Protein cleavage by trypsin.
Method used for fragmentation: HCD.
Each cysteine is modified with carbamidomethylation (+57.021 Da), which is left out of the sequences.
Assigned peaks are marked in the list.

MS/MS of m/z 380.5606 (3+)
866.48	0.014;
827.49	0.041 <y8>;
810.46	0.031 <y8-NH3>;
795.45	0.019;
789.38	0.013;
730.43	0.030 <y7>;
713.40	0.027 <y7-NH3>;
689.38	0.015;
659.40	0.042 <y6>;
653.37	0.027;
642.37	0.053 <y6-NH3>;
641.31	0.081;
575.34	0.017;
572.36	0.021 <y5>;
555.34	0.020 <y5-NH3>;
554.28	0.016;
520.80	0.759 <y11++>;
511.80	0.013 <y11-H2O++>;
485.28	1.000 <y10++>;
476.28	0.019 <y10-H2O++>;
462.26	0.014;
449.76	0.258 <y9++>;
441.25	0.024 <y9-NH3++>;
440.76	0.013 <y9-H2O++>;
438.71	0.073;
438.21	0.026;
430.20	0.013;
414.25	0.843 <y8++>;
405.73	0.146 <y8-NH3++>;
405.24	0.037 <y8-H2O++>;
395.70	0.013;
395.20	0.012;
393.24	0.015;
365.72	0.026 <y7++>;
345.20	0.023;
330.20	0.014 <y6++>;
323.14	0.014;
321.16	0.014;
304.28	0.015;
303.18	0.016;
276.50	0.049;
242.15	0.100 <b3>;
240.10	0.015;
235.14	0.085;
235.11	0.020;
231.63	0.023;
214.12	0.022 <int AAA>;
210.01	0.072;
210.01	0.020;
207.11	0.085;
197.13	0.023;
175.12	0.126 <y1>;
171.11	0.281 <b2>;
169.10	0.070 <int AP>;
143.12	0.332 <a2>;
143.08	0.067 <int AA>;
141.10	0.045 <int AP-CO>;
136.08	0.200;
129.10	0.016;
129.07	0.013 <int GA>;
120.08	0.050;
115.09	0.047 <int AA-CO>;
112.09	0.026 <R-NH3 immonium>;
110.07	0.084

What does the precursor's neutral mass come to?
1138.660 Da, which is the difference m/z − 1.00728 multiplied by 3.

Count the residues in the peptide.
Number of residues: 12.

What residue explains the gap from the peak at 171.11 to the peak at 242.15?
The spacing of 71.04 matches alanine (A), whose residue mass is 71.04.

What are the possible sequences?
* VAAAPASGALRR	99%

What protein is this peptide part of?
ATP synthase F(1) complex subunit beta, mitochondrial (ATP5F1B, P06576), residues 8 to 19.

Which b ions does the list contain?
b2 and b3.